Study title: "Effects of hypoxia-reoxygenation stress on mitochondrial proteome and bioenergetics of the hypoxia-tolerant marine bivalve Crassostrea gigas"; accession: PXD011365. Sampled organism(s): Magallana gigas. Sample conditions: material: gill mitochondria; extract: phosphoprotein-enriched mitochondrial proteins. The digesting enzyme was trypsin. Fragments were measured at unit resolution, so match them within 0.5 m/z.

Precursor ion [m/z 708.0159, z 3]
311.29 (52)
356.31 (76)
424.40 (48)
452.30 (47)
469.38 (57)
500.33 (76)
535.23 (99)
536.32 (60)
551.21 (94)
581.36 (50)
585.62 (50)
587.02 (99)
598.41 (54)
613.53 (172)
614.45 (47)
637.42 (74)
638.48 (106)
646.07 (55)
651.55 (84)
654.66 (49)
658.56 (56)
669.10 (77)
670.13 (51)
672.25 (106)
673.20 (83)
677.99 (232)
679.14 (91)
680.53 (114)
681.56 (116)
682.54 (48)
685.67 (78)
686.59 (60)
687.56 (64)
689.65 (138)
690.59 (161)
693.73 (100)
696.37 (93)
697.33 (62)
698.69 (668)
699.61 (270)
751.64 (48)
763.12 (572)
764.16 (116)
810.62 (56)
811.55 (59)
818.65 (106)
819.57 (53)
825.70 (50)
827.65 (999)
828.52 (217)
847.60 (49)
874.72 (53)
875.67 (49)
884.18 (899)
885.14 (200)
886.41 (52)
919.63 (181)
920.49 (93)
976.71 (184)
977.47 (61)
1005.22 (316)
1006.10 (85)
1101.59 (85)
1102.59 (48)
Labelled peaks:
ion	m/z
b4	356.31
b5	469.38
y5	500.33
b6-17	581.36
b6	598.41
y11^2 or y17^3	613.53
y6	637.42
y18^3	651.55
y12^2 or b13-18^2	677.99
y14^2	763.12
y15^2	827.65
y16^2	884.18
y17^2	919.63
y18^2	976.71
y19^2	1005.22
Top candidate: IGNALEVAESIDC[Carbamidomethyl]LHGNGPR (0.99)
PTMs: carbamidomethylation on C13
Elemental formula: C88H144N28O31S
Intensity explained: 46%
Bond coverage: 8 of 19
Observed mass: 2121.026 Da
Order taken from the database: V7-L14, G16-R20